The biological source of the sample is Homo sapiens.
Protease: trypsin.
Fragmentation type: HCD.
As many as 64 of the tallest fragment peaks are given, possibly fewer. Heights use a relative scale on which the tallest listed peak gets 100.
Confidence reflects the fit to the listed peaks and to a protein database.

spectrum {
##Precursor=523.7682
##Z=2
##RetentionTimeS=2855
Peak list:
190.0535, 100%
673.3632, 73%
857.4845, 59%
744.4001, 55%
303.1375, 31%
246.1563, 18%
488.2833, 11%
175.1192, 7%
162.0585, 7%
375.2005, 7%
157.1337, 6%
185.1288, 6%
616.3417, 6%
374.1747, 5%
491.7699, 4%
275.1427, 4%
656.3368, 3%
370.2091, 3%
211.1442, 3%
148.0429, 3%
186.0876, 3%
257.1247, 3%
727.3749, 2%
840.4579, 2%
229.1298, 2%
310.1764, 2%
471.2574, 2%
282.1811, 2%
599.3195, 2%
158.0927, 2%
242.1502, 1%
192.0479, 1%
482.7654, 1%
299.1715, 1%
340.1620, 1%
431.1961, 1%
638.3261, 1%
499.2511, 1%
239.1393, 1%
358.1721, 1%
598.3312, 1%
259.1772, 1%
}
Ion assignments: y1 (175.12); y2 (246.16); y3 (375.20); y4 (488.28); y5 (616.34); y6 (673.36); y7 (744.40); y8 (857.48); b1 (190.05); b2 (303.14); b3 (374.17); b4 (431.20); y1-17 (158.09); y2-17 (229.13); y3-17 (358.17); y4-17 (471.26); y5-18 (598.33); y5-17 (599.32); y6-17 (656.34); y7-17 (727.37); y8-17 (840.46); b2-64 (239.14); b3-64 (310.18); a1 (162.06); a2 (275.14); parent-64^2+ (491.77); LA-28 internal (157.13); LA internal (185.13); GQ internal (186.09); QL internal (242.15); AGQ internal (257.12); GQL internal (299.17); LAGQ internal (370.21)
Putative IDs:
1) [Acetyl]-M[Oxidation]LAGQLEAR (99%)
Modified residues: acetylation on the N-terminus and oxidation on M1 | Calculated mass: 1045.5226 Da | Precursor error: -0.7 ppm | Bond coverage: 8 of 8 | Protein: T-complex protein 10A homolog 1 (TCP10L, Q8TDR4) | Residues: 1-9 | Protein's organism: Homo sapiens | Observed mass: 1045.522 Da | Order not shown by the fragments: none